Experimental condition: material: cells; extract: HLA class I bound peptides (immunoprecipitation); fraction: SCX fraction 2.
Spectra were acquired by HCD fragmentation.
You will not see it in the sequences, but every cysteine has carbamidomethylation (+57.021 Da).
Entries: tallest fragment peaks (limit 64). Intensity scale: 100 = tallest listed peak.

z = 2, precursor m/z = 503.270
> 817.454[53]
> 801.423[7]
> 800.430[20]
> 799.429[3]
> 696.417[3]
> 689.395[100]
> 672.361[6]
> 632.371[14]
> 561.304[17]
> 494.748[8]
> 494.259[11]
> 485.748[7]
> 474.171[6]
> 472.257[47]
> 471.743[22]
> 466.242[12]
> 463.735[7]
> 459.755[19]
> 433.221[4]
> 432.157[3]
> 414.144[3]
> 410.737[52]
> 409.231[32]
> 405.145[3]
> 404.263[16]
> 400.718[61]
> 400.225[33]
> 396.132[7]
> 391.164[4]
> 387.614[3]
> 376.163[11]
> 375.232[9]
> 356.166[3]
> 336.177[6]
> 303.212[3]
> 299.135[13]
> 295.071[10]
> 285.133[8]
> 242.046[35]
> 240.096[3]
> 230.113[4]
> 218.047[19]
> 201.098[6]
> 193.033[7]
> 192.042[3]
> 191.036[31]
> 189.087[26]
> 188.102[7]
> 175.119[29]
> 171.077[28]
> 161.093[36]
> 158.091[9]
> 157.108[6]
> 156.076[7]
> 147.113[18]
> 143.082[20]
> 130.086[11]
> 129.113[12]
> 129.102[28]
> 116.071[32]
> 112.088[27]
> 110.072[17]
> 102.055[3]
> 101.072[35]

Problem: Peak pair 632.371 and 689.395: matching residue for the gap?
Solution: The difference is 57.024, which corresponds to glycine (G), residue mass 57.021.

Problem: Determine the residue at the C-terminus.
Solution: It is lysine (K).

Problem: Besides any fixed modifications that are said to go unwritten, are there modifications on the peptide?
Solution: Nope.

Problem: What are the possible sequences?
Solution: STQGEVTRK
Assignment confidence: 99%

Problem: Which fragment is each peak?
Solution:
689.395  y6
400.718  y7-NH3 2+
817.454  y7
161.093  a2
101.072  immonium Q
400.225  y7-H2O 2+
409.231  y7 2+
129.102  y1-H2O
171.077  b2-H2O
112.088  immonium R-NH3
189.087  b2
800.430  y7-NH3
459.755  y8 2+
147.113  y1
404.263  y3
632.371  y5
299.135  b3-H2O
129.113  immonium R
130.086  y1-NH3
230.113  int. TQ
102.055  immonium E
303.212  y2

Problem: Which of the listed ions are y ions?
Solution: y1, y2, y3, y5, y6, y7 and y8.